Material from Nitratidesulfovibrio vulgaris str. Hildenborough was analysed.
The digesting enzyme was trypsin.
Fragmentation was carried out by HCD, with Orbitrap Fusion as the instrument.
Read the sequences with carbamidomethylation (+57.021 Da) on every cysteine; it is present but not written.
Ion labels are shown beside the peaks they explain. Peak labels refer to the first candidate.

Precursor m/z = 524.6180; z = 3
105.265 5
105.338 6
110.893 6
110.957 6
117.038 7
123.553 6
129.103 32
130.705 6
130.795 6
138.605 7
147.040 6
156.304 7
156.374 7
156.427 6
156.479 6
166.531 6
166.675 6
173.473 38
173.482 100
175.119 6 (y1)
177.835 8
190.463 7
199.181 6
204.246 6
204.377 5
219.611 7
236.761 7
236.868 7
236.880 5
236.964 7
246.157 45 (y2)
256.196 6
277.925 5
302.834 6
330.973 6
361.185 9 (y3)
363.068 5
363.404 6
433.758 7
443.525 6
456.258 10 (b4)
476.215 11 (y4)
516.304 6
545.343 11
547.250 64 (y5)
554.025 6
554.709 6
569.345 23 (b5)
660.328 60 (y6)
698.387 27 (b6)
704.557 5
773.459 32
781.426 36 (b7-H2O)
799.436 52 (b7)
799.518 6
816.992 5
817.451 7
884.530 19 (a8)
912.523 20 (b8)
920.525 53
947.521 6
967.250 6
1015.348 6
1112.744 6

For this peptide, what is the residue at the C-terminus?
Arginine (R).

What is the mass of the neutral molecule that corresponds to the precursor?
Multiplying (m/z − 1.00728) by 3 gives a neutral mass of 1570.832 Da.

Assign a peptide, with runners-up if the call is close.
RVEALETLLADDAR (99%)